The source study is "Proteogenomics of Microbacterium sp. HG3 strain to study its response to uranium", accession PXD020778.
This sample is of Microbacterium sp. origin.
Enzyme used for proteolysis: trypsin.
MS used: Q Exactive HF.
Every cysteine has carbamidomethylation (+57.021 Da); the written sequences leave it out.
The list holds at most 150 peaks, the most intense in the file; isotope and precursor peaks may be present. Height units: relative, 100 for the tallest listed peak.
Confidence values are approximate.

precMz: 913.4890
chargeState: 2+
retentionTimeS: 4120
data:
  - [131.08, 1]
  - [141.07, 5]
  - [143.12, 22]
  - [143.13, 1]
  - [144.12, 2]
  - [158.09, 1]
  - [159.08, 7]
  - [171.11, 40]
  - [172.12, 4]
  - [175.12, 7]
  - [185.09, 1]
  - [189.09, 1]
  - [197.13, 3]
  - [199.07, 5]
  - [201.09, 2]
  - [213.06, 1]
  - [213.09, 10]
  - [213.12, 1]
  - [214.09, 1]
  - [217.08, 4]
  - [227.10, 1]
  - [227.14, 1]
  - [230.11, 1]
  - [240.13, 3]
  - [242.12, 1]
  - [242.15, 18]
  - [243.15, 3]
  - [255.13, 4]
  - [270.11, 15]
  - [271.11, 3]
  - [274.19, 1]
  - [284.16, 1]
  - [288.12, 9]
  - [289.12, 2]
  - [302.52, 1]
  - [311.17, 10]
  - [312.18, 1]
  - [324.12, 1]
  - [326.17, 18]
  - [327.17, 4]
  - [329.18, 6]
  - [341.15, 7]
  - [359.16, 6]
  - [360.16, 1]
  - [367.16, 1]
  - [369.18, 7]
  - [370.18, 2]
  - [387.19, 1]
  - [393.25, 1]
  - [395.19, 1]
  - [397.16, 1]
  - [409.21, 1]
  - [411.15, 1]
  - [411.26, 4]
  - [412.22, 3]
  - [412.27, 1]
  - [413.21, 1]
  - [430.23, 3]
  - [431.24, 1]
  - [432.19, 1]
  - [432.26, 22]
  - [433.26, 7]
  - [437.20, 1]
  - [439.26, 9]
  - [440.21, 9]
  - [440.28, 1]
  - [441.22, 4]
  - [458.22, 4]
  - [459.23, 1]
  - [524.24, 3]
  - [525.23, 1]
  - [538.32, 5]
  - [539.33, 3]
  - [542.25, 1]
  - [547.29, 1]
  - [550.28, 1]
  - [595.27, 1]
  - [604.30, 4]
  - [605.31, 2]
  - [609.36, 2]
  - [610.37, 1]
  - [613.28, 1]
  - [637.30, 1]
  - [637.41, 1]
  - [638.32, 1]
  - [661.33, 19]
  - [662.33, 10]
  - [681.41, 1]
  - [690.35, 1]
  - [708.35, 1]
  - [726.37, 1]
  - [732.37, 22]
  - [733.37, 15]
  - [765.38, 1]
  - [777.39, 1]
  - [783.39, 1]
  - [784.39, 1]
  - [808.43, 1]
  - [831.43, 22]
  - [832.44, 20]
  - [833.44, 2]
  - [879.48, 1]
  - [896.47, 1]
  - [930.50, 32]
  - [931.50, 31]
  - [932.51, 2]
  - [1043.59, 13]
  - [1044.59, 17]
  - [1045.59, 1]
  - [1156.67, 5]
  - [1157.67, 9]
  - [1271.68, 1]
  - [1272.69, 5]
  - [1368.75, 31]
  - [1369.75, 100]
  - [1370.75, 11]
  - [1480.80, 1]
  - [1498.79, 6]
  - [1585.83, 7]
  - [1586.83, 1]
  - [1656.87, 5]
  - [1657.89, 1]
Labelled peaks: 131.08 internal-AS-CO; 141.07 internal-AS-H2O; 143.12 a2; 144.12 a2 M+1; 158.09 y1-NH3; 159.08 internal-AS; 171.11 b2; 172.12 b2 M+1; 175.12 y1; 185.09 internal-PD-CO; 189.09 internal-SE-CO; 199.07 internal-SE-H2O; 213.09 internal-PD; 214.09 internal-PD M+1; 217.08 internal-SE; 227.10 internal-EP; 242.15 b3; 243.15 b3 M+1; 270.11 internal-ASE-H2O; 271.11 internal-ASE-H2O M+1; 274.19 y2; 288.12 internal-ASE; 289.12 internal-ASE M+1; 311.17 b4-H2O; 312.18 b4-H2O M+1; 326.17 internal-PDL; 327.17 internal-PDL M+1; 329.18 b4; 387.19 internal-VASE; 430.23 a5; 431.24 a5 M+1; 432.26 y4; 433.26 y4 M+1; 439.26 internal-PDLI; 458.22 b5; 459.23 b5 M+1; 538.32 internal-PDLIV; 539.33 internal-PDLIV M+1; 547.29 y5; 604.30 y6; 605.31 y6 M+1; 661.33 y7; 662.33 y7 M+1; 732.37 y8; 733.37 y8 M+1; 765.38 b8-H2O; 783.39 b8; 831.43 y9; 832.44 y9 M+1; 833.44 y9 M+2; 896.47 b9; 930.50 y10; 931.50 y10 M+1; 932.51 y10 M+2; 1043.59 y11; 1156.67 y12; 1368.75 y14
Best match: AVASEPDLIVVAGGDGTVR
ID confidence: 99%
Molecular formula: C78H132N22O28
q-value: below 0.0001
Measured neutral mass: 1824.963 Da
Order taken from the database: A1-V2, P6-D7, G16-T17